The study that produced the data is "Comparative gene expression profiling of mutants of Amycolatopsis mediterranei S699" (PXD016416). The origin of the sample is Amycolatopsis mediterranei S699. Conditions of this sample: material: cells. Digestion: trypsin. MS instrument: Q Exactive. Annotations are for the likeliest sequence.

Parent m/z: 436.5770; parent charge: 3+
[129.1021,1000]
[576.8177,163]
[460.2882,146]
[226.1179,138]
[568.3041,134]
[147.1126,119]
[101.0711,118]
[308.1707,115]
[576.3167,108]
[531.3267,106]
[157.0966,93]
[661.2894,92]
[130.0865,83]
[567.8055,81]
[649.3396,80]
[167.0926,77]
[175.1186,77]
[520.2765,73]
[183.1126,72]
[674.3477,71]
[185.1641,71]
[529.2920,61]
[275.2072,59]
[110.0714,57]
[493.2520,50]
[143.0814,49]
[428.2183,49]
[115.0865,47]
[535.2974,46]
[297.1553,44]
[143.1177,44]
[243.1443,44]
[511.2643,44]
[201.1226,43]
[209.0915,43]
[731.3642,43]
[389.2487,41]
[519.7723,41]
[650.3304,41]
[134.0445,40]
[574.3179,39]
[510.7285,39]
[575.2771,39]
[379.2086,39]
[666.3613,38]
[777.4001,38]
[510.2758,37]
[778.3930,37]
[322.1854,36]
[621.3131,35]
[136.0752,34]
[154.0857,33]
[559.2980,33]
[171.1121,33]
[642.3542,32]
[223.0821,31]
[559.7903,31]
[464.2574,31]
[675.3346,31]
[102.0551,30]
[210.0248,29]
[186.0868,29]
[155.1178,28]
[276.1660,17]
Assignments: y1 +K = 147.1126, y2 +K = 275.2072, y3 +N = 389.2487, y4 +A = 460.2882, y5 +A = 531.3267, y9++ = 519.7723, y10++ +I = 576.3167, b2 +GV = 157.0966, b4 +IH(+57.02) = 464.2574, b5 +A = 535.2974, b6 +N = 649.3396, b7 +Q = 777.4001, y1-NH3 = 130.0865, y6-NH3 = 642.3542, y9-NH3++ = 511.2643, y10-NH3++ = 567.8055, a2 = 129.1021, internal AA-CO = 115.0865, internal AA = 143.0814, internal AN = 186.0868, internal NK = 243.1443, internal IH(+57.02) = 308.1707, internal IH(+57.02)A = 379.2086, internal IH(+57.02)AN = 493.2520, Imm-Q = 101.0711, Imm-H = 110.0714
Likeliest peptide: GVIH(+57.02)ANQAANKK
Estimated probability: 90%
Lower-ranked matches: none close
Mods: carbamidomethylation on H4
Elemental formula: C55H94N20O17
Precursor error: -1.1 ppm
Share of listed intensity explained: 57%
Backbone bonds with an ion: 10 of 11
Taxon: Amycolatopsis mediterranei